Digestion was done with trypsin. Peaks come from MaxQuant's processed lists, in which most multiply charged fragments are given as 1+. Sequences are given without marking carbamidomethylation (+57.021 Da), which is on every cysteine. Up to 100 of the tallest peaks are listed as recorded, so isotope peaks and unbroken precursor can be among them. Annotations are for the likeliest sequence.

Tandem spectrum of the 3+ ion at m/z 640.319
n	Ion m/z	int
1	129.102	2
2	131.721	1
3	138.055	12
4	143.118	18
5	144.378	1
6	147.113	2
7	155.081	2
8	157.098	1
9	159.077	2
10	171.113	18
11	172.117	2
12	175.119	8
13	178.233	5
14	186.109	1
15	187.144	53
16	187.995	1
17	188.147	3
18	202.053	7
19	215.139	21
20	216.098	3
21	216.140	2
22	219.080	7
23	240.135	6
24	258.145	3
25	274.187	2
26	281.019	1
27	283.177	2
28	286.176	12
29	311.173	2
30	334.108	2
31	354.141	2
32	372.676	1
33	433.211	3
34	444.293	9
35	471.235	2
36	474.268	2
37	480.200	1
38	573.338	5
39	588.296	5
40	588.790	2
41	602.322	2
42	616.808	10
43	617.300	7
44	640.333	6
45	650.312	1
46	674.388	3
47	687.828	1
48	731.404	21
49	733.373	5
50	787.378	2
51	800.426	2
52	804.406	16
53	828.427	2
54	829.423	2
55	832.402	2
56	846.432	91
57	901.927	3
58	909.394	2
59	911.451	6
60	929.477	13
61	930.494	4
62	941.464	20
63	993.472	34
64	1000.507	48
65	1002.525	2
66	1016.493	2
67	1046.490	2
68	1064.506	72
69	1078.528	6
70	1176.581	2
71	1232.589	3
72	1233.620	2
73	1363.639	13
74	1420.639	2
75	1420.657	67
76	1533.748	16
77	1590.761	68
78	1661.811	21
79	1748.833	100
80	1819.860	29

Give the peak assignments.
175.12 is y1; 474.27 is y4; 602.32 is y5; 733.37 is y6; 804.41 is y7; 941.46 is y8; 471.24 is y8++; 1078.53 is y9; 588.30 is y10++; 1232.59 is y11; 616.81 is y11++; 1363.64 is y12; 1420.66 is y13; 1533.75 is y14; 1590.76 is y15; 1661.81 is y16; 1748.83 is y17; 1819.86 is y18; 171.11 is b2; 258.15 is b3; 787.38 is y7-NH3; 901.93 is y18-NH3++; 240.14 is b3-H2O; 311.17 is b4-H2O; 650.31 is b14-H2O++; 143.12 is a2; 155.08 is int. GP; 159.08 is int. AS; 216.10 is int. SAG; 172.12 is b2 M+1

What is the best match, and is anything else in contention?
VASAGLGMGPHHAMQVAER (confidence 99%)

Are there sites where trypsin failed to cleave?
No site was missed.

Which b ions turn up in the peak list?
b2 and b3.

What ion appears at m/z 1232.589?
The annotation at m/z 1232.589 is y11, which stands for the last 11 residues (GPHHAMQVAER), charge 1+.

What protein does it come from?
DNA topoisomerase (LOC113499814, A0A7E5W654, Trichoplusia ni), residues 308 to 326.